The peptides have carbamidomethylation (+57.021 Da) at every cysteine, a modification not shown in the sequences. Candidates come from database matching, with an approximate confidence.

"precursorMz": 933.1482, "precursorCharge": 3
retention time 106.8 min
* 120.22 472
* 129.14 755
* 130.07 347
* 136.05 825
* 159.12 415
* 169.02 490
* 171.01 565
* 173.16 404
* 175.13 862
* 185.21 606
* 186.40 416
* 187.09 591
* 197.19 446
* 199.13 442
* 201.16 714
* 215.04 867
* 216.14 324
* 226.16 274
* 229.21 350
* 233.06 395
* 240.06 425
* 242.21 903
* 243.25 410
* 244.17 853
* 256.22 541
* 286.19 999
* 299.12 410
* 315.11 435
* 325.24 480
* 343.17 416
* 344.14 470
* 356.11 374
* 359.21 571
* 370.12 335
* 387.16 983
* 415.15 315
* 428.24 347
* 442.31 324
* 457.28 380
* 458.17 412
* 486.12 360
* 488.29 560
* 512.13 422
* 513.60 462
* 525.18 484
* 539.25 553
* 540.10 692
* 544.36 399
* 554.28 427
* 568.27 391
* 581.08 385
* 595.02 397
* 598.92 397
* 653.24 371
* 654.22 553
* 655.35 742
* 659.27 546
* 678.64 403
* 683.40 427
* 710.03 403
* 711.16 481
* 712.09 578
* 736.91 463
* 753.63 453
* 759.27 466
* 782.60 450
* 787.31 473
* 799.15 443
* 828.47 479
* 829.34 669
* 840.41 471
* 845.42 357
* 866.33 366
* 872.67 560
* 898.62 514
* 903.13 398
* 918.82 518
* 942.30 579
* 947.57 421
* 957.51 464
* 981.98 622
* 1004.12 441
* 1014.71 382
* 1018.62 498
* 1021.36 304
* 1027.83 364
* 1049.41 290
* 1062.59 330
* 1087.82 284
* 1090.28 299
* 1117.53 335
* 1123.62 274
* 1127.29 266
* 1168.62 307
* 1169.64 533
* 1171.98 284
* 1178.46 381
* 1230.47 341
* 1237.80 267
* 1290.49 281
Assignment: DVAATGNAAIGLSMAGSAALILAAYHPDR (good)
PTMs: none; Calculated monoisotopic mass: 2796.4229 Da; Precursor mass error: -0.0 ppm; Bonds covered: 11 of 28; Protein's organism: Mycolicibacterium smegmatis; Order taken from the database: D1-V2, A4-T5, G6-A8, A9-I10, G11-L12, S13-A19, A23-H26, P27-D28
Fragment annotation: 175.13 = y1; 387.16 = y3; 829.34 = y7; 942.30 = y8; 1168.62 = y10; 872.67 = y17²⁺; 957.51 = y19²⁺; 1049.41 = y21²⁺; 215.04 = b2; 286.19 = b3; 458.17 = b5; 1123.62 = b13-H2O; 187.09 = a2; 136.05 = imm. Y

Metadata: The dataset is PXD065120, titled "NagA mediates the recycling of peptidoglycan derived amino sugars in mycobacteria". Sample organism: Mycolicibacterium smegmatis. Experimental condition: material: whole cells; medium: Middlebrook 7H9; time: mid-exponential phase (OD600 0.8); genotype: nagA deletion mutant. Enzyme: trypsin. The spectra were recorded on Orbitrap Fusion. The fragment scans are low resolution (about ±0.5 m/z).